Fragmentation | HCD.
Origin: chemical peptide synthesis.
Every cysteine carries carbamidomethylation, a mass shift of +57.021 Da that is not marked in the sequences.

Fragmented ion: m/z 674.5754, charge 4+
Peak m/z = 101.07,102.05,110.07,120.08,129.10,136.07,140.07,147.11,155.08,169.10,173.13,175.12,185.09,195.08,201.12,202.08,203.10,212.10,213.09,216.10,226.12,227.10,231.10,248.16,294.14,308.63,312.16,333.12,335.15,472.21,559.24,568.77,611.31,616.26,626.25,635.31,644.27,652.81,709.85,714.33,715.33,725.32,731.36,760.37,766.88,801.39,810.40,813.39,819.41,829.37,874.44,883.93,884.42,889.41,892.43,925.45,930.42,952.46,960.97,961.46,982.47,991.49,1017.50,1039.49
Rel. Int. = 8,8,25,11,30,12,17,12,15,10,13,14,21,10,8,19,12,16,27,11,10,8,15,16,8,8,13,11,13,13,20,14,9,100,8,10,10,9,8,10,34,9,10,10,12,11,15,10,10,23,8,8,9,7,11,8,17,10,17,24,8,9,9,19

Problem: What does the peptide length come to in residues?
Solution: Its length is 24 residues.

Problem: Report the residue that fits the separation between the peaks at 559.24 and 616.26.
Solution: Gap of 57.02 observed, consistent with residue mass 57.02 for glycine (G).

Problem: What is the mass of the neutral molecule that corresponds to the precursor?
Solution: 2694.272 Da, which is the difference m/z − 1.00728 multiplied by 4.

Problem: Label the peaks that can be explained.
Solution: imm Q at 101.07 | a1 at 102.05 | imm H at 110.07 | int TV-CO at 173.13 | y1 at 175.12 | int PS at 185.09 | int TV at 201.12 | int SN at 202.08 | a2 at 203.10 | b2-H2O at 213.09 | int SQ at 216.10 | b2 at 231.10 | y5^2 at 308.63 | b3-H2O at 312.16 | int SNM at 333.12 | y2 at 335.15 | y3 at 472.21 | y4 at 559.24 | y5 at 616.26 | b6-H2O at 644.27 | y6 at 715.33 | b13-H2O^2 at 731.36 | y20^3 at 760.37 | b14-H2O^2 at 766.88 | b15-H2O^2 at 810.40 | b15^2 at 819.41 | y7 at 829.37 | b16-H2O^2 at 874.44 | y16-NH3^2 at 883.93 | y16-NH3^2 isotope at 884.42 | y16^2 at 892.43 | b17-NH3^2 at 925.45 | y8 at 930.42 | y17-NH3^2 at 952.46 | y17^2 at 960.97 | y17^2 isotope at 961.46 | b18-NH3^2 at 982.47 | y18^2 at 1017.50

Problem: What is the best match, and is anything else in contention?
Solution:
  ETVSNMIHNRPSLASQTNVGSHCR (99%)

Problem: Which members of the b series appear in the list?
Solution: b2 and b15.